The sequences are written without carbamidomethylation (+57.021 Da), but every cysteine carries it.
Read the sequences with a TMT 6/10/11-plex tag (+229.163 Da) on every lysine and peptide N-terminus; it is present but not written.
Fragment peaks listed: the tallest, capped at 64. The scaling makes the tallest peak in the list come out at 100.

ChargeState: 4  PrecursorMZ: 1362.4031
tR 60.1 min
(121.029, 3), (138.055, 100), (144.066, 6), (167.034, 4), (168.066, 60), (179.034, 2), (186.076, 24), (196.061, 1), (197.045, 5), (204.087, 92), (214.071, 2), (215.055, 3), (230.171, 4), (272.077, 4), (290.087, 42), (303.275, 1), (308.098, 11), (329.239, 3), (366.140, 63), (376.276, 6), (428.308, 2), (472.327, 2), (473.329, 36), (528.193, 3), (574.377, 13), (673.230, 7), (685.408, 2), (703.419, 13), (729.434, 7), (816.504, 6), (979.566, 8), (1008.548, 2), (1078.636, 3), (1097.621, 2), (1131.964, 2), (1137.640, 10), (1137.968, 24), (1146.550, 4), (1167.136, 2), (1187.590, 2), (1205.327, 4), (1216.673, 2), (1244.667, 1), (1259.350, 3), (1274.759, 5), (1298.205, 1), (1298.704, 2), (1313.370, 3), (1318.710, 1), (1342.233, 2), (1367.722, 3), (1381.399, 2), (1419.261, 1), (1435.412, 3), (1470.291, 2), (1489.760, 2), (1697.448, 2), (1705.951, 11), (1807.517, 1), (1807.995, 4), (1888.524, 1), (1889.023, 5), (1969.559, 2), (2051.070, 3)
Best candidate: VVSVDISFRPLN[+2236.7623]ETFPVVYIETPK as its M+2 isotope (highly likely)
Mods: an N-glycan of composition HexNAc4Hex5NeuGc2 on N12 | Elemental formula: C229[13C]8H377N37[15N]2O104 | Theoretical neutral mass: 5443.5620 Da | Matched intensity: 87% | Backbone bonds with an ion: 11 of 23 | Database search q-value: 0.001 | Source protein: Pregnancy zone protein (Pzp, Q61838) | Precursor neutral mass: 5445.583 Da (M+2 peak)
Peaks accounted for: 138.06 is ox HexNAc fragment; 144.07 is ox HexNAc fragment; 168.07 is ox HexNAc-2H2O; 186.08 is ox HexNAc-H2O; 204.09 is ox HexNAc; 230.17 is intact tag; 290.09 is ox NeuGc-H2O; 308.10 is ox NeuGc; 329.24 is b1; 366.14 is ox HexHexNAc; 376.28 is y1; 428.31 is b2; 473.33 is y2; 528.19 is ox Hex2HexNAc; 574.38 is y3; 685.41 is y4-H2O; 703.42 is y4; 729.43 is b5; 816.50 is y5; 979.57 is y6; 1078.64 is y7; 1137.64 is Y1 3+; 1137.97 is Y1 3+ isotope; 1205.33 is Y2 3+; 1259.35 is Y3 3+; 1274.76 is y9; 1313.37 is Y4 3+; 1705.95 is Y1 2+; 1888.52 is Y3 2+; 1889.02 is Y3 2+ isotope

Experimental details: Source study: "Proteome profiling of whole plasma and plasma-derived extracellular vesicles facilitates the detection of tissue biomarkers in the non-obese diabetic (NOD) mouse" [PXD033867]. The sample derives from Mus musculus. The sample: strain: NOD; fraction: HiRIEF fraction 01. Proteolytic enzyme: trypsin. Note that the data were acquired on Q Exactive HF with HCD fragmentation.